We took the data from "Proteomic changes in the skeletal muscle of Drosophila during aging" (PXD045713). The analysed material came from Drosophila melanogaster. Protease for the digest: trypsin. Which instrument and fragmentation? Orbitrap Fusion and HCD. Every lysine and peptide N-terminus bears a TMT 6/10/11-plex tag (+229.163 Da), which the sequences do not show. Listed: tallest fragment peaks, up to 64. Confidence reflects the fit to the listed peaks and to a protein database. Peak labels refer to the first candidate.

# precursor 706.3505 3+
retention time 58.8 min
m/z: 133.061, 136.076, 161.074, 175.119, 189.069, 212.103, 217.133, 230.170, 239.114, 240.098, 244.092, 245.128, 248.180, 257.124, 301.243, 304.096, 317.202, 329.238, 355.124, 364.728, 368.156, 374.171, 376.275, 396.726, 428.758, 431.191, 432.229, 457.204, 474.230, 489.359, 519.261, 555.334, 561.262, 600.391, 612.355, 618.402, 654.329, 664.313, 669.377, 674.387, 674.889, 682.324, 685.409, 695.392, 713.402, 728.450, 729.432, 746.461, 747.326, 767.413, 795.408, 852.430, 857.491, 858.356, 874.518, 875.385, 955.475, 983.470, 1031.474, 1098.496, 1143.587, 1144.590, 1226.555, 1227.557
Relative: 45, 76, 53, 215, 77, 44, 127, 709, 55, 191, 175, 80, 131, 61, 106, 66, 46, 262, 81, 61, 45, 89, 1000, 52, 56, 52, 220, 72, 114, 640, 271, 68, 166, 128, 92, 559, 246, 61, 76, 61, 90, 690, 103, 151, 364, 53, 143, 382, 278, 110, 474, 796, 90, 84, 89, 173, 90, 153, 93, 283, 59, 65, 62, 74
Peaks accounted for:
* 175.119 = y1
* 474.230 = y4
* 561.262 = y5
* 747.326 = y7
* 374.171 = y7^2+
* 875.385 = y8
* 1031.474 = y10
* 329.238 = b1
* 555.334 = b3
* 612.355 = b4
* 713.402 = b5
* 1143.587 = b9
* 457.204 = y4-NH3
* 858.356 = y8-NH3
* 695.392 = b5-H2O
* 301.243 = a1
* 685.409 = a5
* 431.191 = internal-PFEG
* 230.170 = cleaved tag
* 1144.590 = b9 iso1
Candidates:
1) VPEGTPFEGVQGESPSDR (confident, 99%)
Bond coverage: 11 of 17; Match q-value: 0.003; Protein match: Glycogen-binding subunit 76A (Gbs-76A, Q9VVY3); Residues: 307-324; Neutral mass: 2116.030 Da; Order not fixed by the main ion series: P2-E3, P6-E8, G12-E13, P15-D17